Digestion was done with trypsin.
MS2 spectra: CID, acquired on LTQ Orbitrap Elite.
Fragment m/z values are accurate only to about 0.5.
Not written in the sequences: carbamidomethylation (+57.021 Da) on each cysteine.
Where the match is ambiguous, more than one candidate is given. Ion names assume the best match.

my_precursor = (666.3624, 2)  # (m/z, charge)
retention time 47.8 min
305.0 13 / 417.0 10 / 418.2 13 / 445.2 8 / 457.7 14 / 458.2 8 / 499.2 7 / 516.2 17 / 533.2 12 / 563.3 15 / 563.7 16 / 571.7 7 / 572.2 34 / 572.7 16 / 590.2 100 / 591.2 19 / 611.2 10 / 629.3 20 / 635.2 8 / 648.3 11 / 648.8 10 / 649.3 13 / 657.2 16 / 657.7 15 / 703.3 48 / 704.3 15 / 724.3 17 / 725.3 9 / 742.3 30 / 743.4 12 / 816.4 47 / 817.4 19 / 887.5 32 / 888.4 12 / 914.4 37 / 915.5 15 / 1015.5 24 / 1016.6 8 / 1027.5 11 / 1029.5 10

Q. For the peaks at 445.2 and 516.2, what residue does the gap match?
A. Subtraction gives 71.0, which matches the residue mass of alanine (A) (71.0).

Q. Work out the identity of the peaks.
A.
ion	m/z
y3 +SAK	305.0
y4 +I	418.2
y5 +D	533.2
y6 +G	590.2
y7 +L	703.3
y8 +L	816.4
y9 +A	887.5
y10 +Q	1015.5
y11^2 +Q	572.2
b4	445.2
b5 +A	516.2
b6 +L	629.3
b7 +L	742.3
b9 +GD	914.4
b10 +I	1027.5
b5-NH3	499.2
b6-H2O	611.2
b7-H2O	724.3
parent-H2O^2	657.2
y6 M+1	591.2
y7 M+1	704.3
b7 M+1	743.4
y8 M+1	817.4
y9 M+1	888.4
b9 M+1	915.5
y10 M+1	1016.6

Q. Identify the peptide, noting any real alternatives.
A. TSQQALLGDISAK
Certainty: very high